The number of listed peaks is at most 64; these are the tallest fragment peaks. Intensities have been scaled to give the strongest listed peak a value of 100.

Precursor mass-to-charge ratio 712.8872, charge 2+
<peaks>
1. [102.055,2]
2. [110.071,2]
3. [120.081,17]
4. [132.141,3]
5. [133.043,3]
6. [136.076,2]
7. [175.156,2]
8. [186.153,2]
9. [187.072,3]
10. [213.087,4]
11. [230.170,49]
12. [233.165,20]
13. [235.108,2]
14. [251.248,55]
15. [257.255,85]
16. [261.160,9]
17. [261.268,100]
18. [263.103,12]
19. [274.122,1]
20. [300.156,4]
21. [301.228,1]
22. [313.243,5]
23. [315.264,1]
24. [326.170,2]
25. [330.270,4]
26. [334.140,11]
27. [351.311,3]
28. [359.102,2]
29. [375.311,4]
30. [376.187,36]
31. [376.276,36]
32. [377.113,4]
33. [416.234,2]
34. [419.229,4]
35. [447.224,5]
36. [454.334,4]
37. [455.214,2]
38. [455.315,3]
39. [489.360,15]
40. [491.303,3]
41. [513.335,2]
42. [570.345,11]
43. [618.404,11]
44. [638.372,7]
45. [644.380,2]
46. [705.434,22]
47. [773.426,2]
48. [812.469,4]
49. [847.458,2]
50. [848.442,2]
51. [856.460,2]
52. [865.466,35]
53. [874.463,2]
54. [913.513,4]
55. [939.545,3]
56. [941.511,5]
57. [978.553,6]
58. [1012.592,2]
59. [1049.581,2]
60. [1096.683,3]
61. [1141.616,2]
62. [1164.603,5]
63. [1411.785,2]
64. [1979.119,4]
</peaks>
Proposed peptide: LFDAIC[+57.0215]SEIK[+229.1629]
Estimated probability: 99%
Modifications: carbamidomethylation on C6 and a TMT 6/10/11-plex tag on K10 | Calculated monoisotopic mass: 1423.7584 Da | Precursor error: +1.0 ppm | Backbone bonds with an ion: 8 of 9 | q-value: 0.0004 | Protein match: Uncharacterized protein (MGAL_10B064882, A0A8B6D8W8) | Species: Mytilus galloprovincialis | Observed mass: 1423.760 Da
Annotated peaks: y1 = 376.28 | y2 = 489.36 | y3 = 618.40 | y4 = 705.43 | y5 = 865.47 | y6 = 978.55 | y7 = 1049.58 | y8 = 1164.60 | b2 = 261.16 | b3 = 376.19 | b4 = 447.22 | y5-H2O = 847.46 | y5-NH3 = 848.44 | a2 = 233.17 | a4 = 419.23 | int DAI = 300.16 | int FDA = 334.14 | int C[+57.0215]SE-H2O = 359.10 | int C[+57.0215]SE = 377.11 | E immonium = 102.06 | F immonium = 120.08 | C(cam) immonium = 133.04 | cleaved tag = 230.17

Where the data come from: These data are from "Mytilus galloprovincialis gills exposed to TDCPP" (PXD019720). The sample comes from Mytilus galloprovincialis. Sample conditions: run type: fraction series; material: gills; mixed conditions: control, solvent control (acetone) and TDCPP 10 µg/L at 7 and 28 days; extract: high pH reversed-phase peptide fraction; fraction: fraction 4. Digestion was done with trypsin. The experiment used LTQ Orbitrap Elite as its mass spectrometer.